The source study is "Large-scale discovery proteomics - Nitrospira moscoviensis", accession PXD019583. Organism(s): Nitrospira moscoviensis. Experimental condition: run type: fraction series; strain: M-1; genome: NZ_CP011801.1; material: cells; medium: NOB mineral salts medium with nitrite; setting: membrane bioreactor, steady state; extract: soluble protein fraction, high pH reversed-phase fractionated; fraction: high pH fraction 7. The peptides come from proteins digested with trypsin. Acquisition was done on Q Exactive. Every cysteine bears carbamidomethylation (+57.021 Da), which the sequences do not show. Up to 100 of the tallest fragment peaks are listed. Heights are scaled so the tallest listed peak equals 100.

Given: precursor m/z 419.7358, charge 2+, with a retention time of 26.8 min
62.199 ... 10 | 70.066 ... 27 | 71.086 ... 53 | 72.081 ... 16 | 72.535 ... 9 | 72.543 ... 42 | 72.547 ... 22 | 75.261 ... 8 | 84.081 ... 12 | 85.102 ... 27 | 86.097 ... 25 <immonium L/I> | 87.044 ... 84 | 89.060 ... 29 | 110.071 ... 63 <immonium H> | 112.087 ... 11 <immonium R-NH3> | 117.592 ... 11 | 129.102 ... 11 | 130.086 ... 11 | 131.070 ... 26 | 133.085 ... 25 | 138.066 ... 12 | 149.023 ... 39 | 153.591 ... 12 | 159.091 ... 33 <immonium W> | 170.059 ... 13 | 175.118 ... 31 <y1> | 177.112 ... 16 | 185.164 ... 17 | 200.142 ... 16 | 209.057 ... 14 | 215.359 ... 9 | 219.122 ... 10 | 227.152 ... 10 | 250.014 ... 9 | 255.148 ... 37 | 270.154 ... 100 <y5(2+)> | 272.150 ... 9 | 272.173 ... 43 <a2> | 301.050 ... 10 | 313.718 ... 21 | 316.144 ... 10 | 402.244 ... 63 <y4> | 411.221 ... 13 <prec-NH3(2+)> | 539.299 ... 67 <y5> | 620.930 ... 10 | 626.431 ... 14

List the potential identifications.
WIHGLGR, probability 85% or anything else, probability 15%